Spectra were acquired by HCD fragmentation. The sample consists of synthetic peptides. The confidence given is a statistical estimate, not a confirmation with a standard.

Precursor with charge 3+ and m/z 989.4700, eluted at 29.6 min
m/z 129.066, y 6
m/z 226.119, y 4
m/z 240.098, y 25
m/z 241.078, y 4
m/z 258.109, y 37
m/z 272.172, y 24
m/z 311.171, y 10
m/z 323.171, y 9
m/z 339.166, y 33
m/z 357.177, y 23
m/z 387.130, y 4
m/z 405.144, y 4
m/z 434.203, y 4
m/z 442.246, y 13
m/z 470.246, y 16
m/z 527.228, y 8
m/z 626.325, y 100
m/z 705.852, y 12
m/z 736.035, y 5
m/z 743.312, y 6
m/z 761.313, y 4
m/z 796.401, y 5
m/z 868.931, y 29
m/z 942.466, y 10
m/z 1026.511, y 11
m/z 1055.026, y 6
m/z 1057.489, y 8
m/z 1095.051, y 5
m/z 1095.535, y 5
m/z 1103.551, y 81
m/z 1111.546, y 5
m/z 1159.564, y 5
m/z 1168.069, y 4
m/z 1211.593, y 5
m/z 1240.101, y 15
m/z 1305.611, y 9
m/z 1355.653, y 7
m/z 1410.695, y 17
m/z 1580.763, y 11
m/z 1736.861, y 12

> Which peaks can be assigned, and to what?
- y2 +PR, 272.172
- y5 +PQE, 626.325
- y9, 1057.489
- y12 +PQK, 1410.695
- y12^2, 705.852
- y15 +PTQ, 1736.861
- y15^2, 868.931
- y16^2 +F, 942.466
- y18^2 +PA, 1026.511
- y19^2 +G, 1055.026
- y20^2 +P, 1103.551
- y21^2 +E, 1168.069
- y22^2 +S, 1211.593
- y23^2 +G, 1240.101
- y24^2 +M, 1305.611
- b2 +EQ, 258.109
- b3 +V, 357.177
- b7, 761.313
- y21-NH3^2, 1159.564
- b2-H2O, 240.098
- b3-H2O, 339.166
- b5-H2O, 527.228
- int QP, 226.119
- int PGPA, 323.171
- int MGSE, 405.144

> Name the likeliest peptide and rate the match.
EQVMGSEPGPAFPTQPQKTQSDPQEPR, very strong

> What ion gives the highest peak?
The ion y5 accounts for m/z 626.325: the last 5 residues (PQEPR), charge 1+.

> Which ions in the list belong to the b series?
b2, b3 and b7.

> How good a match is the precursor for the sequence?
We calculate m/z 989.4698, so the error is +0.2 ppm.